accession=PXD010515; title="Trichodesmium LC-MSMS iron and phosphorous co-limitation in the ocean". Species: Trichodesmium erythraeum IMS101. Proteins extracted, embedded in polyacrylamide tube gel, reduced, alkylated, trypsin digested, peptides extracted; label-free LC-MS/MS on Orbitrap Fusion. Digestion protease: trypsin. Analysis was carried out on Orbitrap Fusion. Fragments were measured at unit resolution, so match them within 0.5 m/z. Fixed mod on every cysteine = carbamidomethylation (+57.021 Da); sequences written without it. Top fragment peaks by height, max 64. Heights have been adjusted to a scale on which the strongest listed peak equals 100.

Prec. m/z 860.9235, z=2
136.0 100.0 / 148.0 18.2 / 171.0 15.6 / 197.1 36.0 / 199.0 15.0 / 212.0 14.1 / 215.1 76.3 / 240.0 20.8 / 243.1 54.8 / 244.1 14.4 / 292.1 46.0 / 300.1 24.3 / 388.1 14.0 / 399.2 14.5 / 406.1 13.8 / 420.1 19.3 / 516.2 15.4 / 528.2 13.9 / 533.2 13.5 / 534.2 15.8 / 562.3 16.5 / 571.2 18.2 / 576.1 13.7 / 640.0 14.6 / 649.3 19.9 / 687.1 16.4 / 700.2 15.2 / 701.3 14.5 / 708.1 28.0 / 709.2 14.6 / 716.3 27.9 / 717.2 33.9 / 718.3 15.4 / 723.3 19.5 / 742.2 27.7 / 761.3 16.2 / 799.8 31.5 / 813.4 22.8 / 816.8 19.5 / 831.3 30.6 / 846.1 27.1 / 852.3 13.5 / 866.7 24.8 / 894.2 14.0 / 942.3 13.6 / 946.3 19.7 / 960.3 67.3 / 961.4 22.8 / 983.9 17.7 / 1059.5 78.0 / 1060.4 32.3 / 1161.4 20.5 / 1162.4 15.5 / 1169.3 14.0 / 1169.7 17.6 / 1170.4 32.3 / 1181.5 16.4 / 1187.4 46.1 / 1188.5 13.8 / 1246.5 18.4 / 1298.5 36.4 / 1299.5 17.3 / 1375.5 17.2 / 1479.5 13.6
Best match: ELYQQVEDRIEGIE
Certainty: 99%
Competing matches: nothing close
Modifications: none; Chemical formula: C74H117N19O28; Theoretical neutral mass: 1719.8315 Da; Matched intensity: 51%; Backbone bonds with an ion: 9 of 13; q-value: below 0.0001; Protein: magnesium chelatase (Tery_3224, Q10ZI2); Protein positions: 1316-1329; Observed mass: 1719.832 Da; Residues the ladder does not order: E1-L2, I10-I13
Explained peaks: 136.0 immonium Y, 1059.5 y9, 215.1 a2, 960.3 y8, 243.1 b2, 1187.4 y10, 1298.5 y11-NH3, 1060.4 y9 iso1, 1170.4 y10-NH3, 831.3 y7, 716.3 y6, 300.1 y3-H2O, 961.4 y8 iso1, 1161.4 b9, 1246.5 a10, 148.0 y1, 1299.5 y11-NH3 iso1, 761.3 b6, 534.2 b4, 1162.4 b9 iso1, 516.2 b4-H2O, 388.1 b3-H2O, 406.1 b3, 1188.5 y10 iso1